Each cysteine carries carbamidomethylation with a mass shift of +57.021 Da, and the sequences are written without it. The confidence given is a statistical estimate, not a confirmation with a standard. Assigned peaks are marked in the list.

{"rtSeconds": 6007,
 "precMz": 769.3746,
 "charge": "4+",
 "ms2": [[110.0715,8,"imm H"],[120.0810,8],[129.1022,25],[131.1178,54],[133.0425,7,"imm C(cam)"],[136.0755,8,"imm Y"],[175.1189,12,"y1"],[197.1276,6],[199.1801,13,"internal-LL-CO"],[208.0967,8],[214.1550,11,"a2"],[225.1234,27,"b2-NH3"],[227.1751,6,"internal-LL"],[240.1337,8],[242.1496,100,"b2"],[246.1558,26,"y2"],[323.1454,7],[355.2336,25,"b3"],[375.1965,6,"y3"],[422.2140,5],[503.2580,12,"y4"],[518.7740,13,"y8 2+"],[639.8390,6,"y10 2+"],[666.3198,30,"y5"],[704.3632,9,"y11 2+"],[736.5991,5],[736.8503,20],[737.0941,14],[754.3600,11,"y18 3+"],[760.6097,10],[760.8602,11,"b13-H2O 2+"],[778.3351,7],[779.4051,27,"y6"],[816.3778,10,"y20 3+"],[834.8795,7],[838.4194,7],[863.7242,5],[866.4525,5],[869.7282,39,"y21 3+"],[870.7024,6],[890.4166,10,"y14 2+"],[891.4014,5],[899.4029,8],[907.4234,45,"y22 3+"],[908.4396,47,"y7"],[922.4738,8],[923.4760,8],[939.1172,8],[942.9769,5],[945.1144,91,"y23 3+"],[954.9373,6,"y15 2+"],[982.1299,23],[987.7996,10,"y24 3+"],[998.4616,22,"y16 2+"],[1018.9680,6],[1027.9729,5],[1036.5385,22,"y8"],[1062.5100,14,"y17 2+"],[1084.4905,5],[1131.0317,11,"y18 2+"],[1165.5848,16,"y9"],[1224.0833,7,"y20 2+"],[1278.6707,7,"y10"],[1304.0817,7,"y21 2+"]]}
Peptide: LQLLCGEHKSENEEELEKELYQEAR [very strong, 99%]
PTMs: only the fixed ones | Formula: C130H208N36O48S | Theoretical neutral mass: 3073.4662 Da | Error: +1.0 ppm | Share of listed intensity explained: 72% | Organism: Mus musculus | Residues the ladder does not order: G6-E7, N12-E14

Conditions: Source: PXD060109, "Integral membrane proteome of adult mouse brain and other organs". The biological source of the sample is Mus musculus. The protein sample was treated with trypsin for digestion.